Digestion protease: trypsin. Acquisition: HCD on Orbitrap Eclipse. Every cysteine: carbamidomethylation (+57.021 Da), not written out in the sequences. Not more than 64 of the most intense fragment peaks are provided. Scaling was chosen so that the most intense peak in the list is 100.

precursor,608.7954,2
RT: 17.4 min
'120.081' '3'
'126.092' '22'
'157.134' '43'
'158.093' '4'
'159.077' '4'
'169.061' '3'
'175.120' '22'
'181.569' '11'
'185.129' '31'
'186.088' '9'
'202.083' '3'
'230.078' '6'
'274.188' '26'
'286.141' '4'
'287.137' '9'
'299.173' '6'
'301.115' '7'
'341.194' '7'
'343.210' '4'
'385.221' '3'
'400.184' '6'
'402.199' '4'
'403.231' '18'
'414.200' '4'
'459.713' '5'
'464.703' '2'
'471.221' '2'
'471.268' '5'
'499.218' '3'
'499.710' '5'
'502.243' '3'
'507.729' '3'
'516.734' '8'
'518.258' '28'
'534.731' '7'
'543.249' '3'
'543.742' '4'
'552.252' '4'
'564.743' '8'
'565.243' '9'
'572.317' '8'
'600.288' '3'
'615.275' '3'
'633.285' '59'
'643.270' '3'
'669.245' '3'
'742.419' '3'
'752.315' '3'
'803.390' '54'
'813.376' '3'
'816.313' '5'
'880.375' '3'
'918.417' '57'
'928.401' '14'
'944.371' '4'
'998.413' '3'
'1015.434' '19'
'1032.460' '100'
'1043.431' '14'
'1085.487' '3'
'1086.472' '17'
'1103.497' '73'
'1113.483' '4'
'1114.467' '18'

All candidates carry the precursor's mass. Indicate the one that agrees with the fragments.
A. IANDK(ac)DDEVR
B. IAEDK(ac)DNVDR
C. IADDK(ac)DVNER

A - IANDK(ac)DDEVR. The counts of b and y ions that match are 16 for A, 6 for B and 6 for C.

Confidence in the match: 0.99
Annotated peaks: {"126.092": "imm. K(ac)-NH3", "157.134": "a_2", "158.093": "y_1-NH3", "175.120": "y_1", "185.129": "b_2", "186.088": "int(AN)", "202.083": "int(ND-CO)", "230.078": "int(ND)", "274.188": "y_2", "286.141": "int(DK(ac))", "299.173": "b_3", "301.115": "int(AND)", "385.221": "y_3-H2O", "400.184": "int(NDK(ac))", "402.199": "y_6^2", "403.231": "y_3", "414.200": "b_4", "459.713": "y_7^2", "471.221": "int(ANDK(ac))", "507.729": "y_8-H2O^2", "516.734": "y_8^2", "518.258": "y_4", "543.249": "y_9-H2O^2", "543.742": "y_9-NH3^2", "552.252": "y_9^2", "615.275": "y_5-H2O", "633.285": "y_5", "803.390": "y_6", "918.417": "y_7", "1015.434": "y_8-NH3", "1032.460": "y_8", "1085.487": "y_9-H2O", "1086.472": "y_9-NH3", "1103.497": "y_9"}